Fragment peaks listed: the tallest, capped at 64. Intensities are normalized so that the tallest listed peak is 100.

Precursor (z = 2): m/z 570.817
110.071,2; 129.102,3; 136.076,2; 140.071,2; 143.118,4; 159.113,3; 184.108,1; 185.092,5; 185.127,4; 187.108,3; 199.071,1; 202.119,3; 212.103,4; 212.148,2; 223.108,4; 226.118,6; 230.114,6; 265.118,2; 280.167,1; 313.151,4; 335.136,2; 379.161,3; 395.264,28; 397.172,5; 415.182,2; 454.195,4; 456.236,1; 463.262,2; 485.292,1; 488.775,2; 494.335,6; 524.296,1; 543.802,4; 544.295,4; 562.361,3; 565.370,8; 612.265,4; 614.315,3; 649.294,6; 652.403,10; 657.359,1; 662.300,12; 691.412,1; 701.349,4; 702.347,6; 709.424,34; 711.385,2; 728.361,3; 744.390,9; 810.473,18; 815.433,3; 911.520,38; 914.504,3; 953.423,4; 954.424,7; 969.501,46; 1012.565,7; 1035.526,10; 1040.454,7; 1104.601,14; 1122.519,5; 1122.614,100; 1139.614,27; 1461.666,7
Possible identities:
  QTTTGSAVPIR(+10.01) [99%]
Mods: a heavy SILAC label on R11
Explained intensity: 33%
Bonds covered: 9 of 10
From protein: Acetyl-CoA carboxylase 2 (ACACB, O00763)
Location: 1638-1648
Order taken from the database: P9-I10
Fragment annotation:
185.127: y1
202.119: a2
212.103: b2-H2O
230.114: b2
313.151: b3-H2O
395.264: y3
415.182: b4-NH3
494.335: y4
565.370: y5
652.403: y6
691.412: y7-H2O
709.424: y7
728.361: b8-H2O
810.473: y8
911.520: y9
1012.565: y10

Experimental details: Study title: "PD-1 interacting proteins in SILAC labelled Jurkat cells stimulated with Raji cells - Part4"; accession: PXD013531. The sample was taken from Homo sapiens. Jurkat-PD-1-OST cells mixed with SILAC heavy (Lys8/Arg10) Raji cells plus SEE, lysed in n-dodecyl-β-maltoside, Strep-Tactin affinity purification, trypsin digestion; Orbitrap Fusion Lumos HCD data-dependent acquisition. Sample details: strain: Jurkat T cells with heavy-labelled Raji B cells; material: PD-1-OST affinity-purified complexes from cell lysate; extract: Strep-Tactin affinity purification. Proteins were subjected to digestion with trypsin. The instrument used was Orbitrap Fusion Lumos. Note that fragments of known charge are reported as if singly charged.